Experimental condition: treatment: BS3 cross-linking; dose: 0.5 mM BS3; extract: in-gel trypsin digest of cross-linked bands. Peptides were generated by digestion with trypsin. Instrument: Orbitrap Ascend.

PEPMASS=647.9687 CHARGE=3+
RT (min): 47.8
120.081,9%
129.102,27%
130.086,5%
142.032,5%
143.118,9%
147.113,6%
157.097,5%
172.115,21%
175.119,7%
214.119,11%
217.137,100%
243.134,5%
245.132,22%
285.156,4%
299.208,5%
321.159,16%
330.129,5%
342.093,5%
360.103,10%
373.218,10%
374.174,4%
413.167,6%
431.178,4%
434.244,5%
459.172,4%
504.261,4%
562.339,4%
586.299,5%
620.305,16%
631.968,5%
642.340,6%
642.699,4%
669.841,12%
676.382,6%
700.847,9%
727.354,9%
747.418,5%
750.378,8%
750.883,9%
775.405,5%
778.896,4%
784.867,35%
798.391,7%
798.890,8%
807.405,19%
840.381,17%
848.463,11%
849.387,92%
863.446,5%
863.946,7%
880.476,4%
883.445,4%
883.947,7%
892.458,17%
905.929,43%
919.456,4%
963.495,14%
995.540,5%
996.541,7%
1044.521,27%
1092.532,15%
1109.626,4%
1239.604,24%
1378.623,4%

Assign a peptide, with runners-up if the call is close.
MLEDDVFEDTANKIC[Propionamide]K
Estimated confidence: 90%

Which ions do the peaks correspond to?
120.081 [immonium F], 129.102 [y1-H2O], 130.086 [y1-NH3], 147.113 [y1], 217.137 [a2], 243.134 [internal-LE], 245.132 [b2], 321.159 [y2], 330.129 [internal-DDV], 342.093 [internal-EDD-H2O], 360.103 [internal-EDD], 374.174 [b3], 434.244 [y3], 459.172 [internal-EDDV], 562.339 [y4], 620.305 [y10(2+)], 669.841 [y11(2+)], 676.382 [y5], 727.354 [y12(2+)], 747.418 [y6], 784.867 [y13(2+)], 840.381 [y14-H2O(2+)], 848.463 [y7], 849.387 [y14(2+)], 905.929 [y15(2+)], 963.495 [y8], 1092.532 [y9], 1239.604 [y10]

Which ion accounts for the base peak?
For m/z 217.137, the assignment is a2: the first 2 residues (ML), charge 1+, minus CO.

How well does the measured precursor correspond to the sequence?
Computed m/z 647.9693, giving -0.9 ppm error.

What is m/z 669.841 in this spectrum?
At m/z 669.841: y11(2+), corresponding to the last 11 residues (VFEDTANKICK), charge 2+.

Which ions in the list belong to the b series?
b2 and b3.